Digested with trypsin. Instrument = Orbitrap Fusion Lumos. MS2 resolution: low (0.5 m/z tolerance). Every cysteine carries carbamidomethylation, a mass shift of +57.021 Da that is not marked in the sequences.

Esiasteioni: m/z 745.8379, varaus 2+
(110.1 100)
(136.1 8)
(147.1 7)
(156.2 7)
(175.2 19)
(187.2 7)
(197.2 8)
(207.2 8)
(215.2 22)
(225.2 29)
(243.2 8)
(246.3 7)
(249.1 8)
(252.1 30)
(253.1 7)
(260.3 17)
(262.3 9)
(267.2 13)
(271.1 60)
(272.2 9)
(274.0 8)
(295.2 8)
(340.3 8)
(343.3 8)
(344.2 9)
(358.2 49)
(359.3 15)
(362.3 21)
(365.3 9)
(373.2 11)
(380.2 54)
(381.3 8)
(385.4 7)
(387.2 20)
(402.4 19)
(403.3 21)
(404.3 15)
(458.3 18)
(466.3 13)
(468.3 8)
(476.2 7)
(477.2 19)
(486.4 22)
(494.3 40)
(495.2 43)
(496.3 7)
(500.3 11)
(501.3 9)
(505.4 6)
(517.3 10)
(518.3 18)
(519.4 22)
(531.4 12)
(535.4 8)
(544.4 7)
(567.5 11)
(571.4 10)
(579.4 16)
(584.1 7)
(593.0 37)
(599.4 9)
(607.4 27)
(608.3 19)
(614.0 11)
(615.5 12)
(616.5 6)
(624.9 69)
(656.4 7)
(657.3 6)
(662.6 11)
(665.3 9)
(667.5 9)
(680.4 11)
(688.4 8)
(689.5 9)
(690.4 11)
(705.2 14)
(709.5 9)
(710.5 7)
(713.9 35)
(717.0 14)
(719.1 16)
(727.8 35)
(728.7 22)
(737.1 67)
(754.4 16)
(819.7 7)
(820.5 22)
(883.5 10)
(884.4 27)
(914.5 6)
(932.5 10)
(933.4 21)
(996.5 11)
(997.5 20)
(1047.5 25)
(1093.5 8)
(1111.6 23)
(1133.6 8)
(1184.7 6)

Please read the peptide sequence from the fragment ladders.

The precursor ion at m/z 745.8379 carries charge 2+, so its neutral mass is 1489.661 Da.

Starting from water plus a proton (19.018), the y series reads from the C-terminus:
y2 271.1: +252.1 = a mass that would fit D + H
y3 358.2: +87.1 = S
y4 495.2: +137.0 = H
y5 608.3: +113.1 = L/I
y7 884.4: +276.1 = a mass that would fit E + F, or E + M(+15.99), or L/I + Y
y8 997.5: +113.1 = L/I
y9 1111.6: +114.1 = N
Step from the final y ion to the whole peptide (MH+): 379.1 = a gap of unknown composition

b series read N-terminus first; origin at a proton (1.007):
b2 243.2: +242.2 = a mass that would fit E + L/I, or K/Q + N
b3 380.2: +137.0 = H
b4 494.3: +114.1 = N
b5 607.4: +113.1 = L/I
b6 754.4: +147.0 = tentatively F, or M(+15.99)
b7 883.5: +129.1 = E
b8 996.5: +113.0 = L/I
b9 1133.6: +137.1 = H
From the end of the b ladder to the whole peptide (MH+, less water): 339.1 = a gap of unknown composition

Result: [242.2 Da]HNL[147.0 Da]ELHS[252.1 Da], incomplete where a mass is shown. Leu and Ile weigh the same, so both are written L.

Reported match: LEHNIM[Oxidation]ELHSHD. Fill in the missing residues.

The gap of 242.2 is LE, calculated 242.127.
The gap of 147.0 is M[Oxidation], calculated 147.035.
The gap of 252.1 is HD, calculated 252.086.
The peptide's calculated mass is 1489.662 Da.

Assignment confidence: 99%
Fragment annotation: [(110.1, "immonium H"), (215.2, "a2"), (225.2, "b2-H2O"), (243.2, "b2"), (271.1, "y2"), (340.3, "y3-H2O"), (358.2, "y3"), (359.3, "y3 isotope"), (362.3, "b3-H2O"), (380.2, "b3"), (381.3, "b3 isotope"), (466.3, "a4"), (476.2, "b4-H2O"), (477.2, "b4-NH3 or y4-H2O"), (494.3, "b4"), (495.2, "y4"), (496.3, "y4 isotope"), (579.4, "a5"), (607.4, "b5"), (608.3, "y5"), (624.9, "y10++"), (689.5, "y11++"), (737.1, "precursor-H2O++"), (754.4, "b6"), (883.5, "b7"), (884.4, "y7"), (996.5, "b8"), (997.5, "y8"), (1093.5, "y9-H2O"), (1111.6, "y9"), (1133.6, "b9")]